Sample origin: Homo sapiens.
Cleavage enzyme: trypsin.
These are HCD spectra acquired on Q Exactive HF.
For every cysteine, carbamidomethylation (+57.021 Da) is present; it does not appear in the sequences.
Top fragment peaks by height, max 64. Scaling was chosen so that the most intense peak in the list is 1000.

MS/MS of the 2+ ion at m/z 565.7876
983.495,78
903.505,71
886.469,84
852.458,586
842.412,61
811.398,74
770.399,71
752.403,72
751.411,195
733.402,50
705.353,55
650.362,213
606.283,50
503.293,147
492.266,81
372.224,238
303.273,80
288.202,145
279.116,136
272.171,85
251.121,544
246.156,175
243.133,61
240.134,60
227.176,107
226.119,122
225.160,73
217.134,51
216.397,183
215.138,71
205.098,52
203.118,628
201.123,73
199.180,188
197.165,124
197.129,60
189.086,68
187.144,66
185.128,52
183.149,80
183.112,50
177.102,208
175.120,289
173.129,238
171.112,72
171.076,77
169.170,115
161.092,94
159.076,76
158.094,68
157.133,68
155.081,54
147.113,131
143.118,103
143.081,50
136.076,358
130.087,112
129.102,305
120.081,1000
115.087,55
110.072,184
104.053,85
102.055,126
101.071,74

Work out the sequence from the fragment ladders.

Neutral precursor mass: 1129.561 Da, from m/z 565.7876 at charge 2+.

Take water plus a proton (19.018) as the start and read the y series from the C-terminus:
y1 175.120: +156.102 = R
y2 288.202: +113.082 = L/I
y4 503.293: +215.091 = perhaps N + T, or Q + S (order unknown)
y5 650.362: +147.069 = F
y6 751.411: +101.049 = T
y7 852.458: +101.047 = T
y8 983.495: +131.037 = M
From the end of the y ladder to the whole peptide (MH+): 147.07 = F

Combined: FMTTF[215.091 Da]LR. These steps give only the mass of each gap. Each L may be isoleucine.

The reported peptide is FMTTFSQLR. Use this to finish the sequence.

215.091 Da is SQ, whose residues add up to 215.091.
The whole peptide comes to 1129.559 Da, against 1129.561 measured.

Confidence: 99%
Peak assignments: 175.120 -> y1, 288.202 -> y2, 503.293 -> y4, 650.362 -> y5, 751.411 -> y6, 852.458 -> y7, 983.495 -> y8, 279.116 -> b2, 158.094 -> y1-NH3, 733.402 -> y6-H2O, 251.121 -> a2, 101.071 -> Imm-Q, 104.053 -> Imm-M, 120.081 -> Imm-F